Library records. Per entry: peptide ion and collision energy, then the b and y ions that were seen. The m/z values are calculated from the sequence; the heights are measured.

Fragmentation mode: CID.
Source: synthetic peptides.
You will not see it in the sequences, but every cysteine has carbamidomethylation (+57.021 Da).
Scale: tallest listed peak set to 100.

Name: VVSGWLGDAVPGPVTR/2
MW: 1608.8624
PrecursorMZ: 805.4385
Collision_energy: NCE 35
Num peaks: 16
472.288 1 y4
529.277 4 b5
626.362 100 y6
634.343 1 y12 2+
642.361 6 b6
699.382 3 b7
706.370 3 y14 2+
725.430 8 y7
755.904 1 y15 2+
796.468 40 y8
814.409 1 b8
885.446 10 b9
911.495 3 y9
968.516 15 y10
984.515 59 b10
1081.600 8 y11

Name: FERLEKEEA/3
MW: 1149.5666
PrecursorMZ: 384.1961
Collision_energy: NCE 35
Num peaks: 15
217.113 3 b3 2+
273.655 1 b4 2+
277.118 8 b2
338.177 5 b5 2+
348.140 15 y3
402.224 3 b6 2+
433.219 3 b3
437.735 64 y7 2+
466.745 8 b7 2+
476.235 5 y4
502.256 100 y8 2+
531.267 33 b8 2+
546.303 1 b4
605.278 3 y5
675.346 4 b5

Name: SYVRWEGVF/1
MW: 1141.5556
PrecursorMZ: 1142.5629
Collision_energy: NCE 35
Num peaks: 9
350.171 2 b3
506.272 29 b4
637.298 2 y5
692.352 14 b5
793.399 41 y6
821.394 100 b6
878.416 16 b7
892.468 5 y7
977.484 49 b8

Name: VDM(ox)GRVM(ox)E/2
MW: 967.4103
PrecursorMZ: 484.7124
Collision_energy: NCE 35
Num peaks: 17
148.060 9 y1
215.103 27 b2
295.096 27 y2
304.147 4 y5 2+
362.138 21 b3
377.665 91 y6 2+
394.164 19 y3
411.186 100 b7 2+
419.159 2 b4
435.178 63 y7 2+
550.265 6 y4
575.261 19 b5
607.287 62 y5
674.329 32 b6
754.322 58 y6
821.364 20 b7
869.349 22 y7

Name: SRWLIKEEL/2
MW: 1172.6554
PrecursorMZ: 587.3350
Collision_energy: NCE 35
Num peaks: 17
244.140 7 b2
261.145 2 y2
390.187 3 y3
392.745 2 b6 2+
430.220 5 b3
457.266 39 b7 2+
465.768 1 y7 2+
518.282 34 y4
521.788 70 b8 2+
543.304 30 b4
543.819 6 y8 2+
631.366 9 y5
656.388 100 b5
744.450 2 y6
784.483 66 b6
913.525 23 b7
930.529 5 y7

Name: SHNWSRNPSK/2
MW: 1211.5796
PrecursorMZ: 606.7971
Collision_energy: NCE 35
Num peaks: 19
225.098 91 b2
234.145 9 y2
331.198 27 y3
339.141 36 b3
437.730 9 y7 2+
441.702 18 b7 2+
445.241 18 y4
490.228 27 b8 2+
494.752 18 y8 2+
525.220 55 b4
533.744 82 b9 2+
563.281 45 y9 2+
601.342 9 y5
688.374 73 y6
768.354 18 b6
874.453 73 y7
882.397 55 b7
988.496 100 y8
1066.481 27 b9

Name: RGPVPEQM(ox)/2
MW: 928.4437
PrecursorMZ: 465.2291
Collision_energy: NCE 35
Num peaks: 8
166.053 9 y1
294.112 5 y2
382.706 8 b7 2+
410.251 100 b4
423.154 2 y3
520.207 88 y4
636.346 10 b6
764.405 20 b7

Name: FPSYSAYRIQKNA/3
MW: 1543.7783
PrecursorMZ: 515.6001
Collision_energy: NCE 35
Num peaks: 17
204.098 1 y2
245.128 12 b2
332.160 4 b3
446.754 2 y7 2+
460.251 4 y4
482.272 5 y8 2+
486.732 8 b8 2+
495.224 13 b4
525.788 11 y9 2+
573.336 2 y5
582.256 1 b5
607.304 11 b10 2+
650.836 100 y11 2+
653.293 2 b6
671.351 14 b11 2+
699.362 51 y12 2+
729.437 8 y6

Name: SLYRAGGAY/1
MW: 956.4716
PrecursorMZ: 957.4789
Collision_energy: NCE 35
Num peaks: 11
364.187 8 b3
367.161 1 y4
438.198 8 y5
520.288 100 b4
591.325 17 b5
594.299 21 y6
648.346 10 b6
705.368 29 b7
757.363 28 y7
776.405 89 b8
870.447 7 y8

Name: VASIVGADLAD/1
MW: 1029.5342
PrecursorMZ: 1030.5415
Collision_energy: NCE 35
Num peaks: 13
371.229 2 b4
470.297 7 b5
504.230 1 y5
527.319 13 b6
561.251 11 y6
598.356 15 b7
660.320 26 y7
713.383 25 b8
773.404 10 y8
826.467 57 b9
860.436 15 y9
897.504 100 b10
931.473 2 y10

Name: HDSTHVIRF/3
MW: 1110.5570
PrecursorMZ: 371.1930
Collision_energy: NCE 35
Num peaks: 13
253.093 9 b2
267.674 9 y4 2+
289.620 36 b5 2+
322.187 100 y2
336.203 9 y5 2+
339.154 18 b6 2+
430.243 5 y7 2+
435.271 32 y3
441.173 5 b4
473.746 5 b8 2+
487.756 18 y8 2+
534.340 27 y4
578.232 9 b5

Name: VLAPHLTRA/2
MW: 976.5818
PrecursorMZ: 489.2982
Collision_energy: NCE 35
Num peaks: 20
213.160 27 b2
230.648 8 y4 2+
246.156 3 y2
284.197 13 b3
299.177 46 y5 2+
347.204 7 y3
347.703 100 y6 2+
381.250 2 b4
383.222 66 y7 2+
439.764 10 y8 2+
444.774 24 b8 2+
460.288 18 y4
518.309 2 b5
597.347 7 y5
631.393 6 b6
694.399 56 y6
732.440 1 b7
765.437 27 y7
878.521 2 y8
888.541 1 b8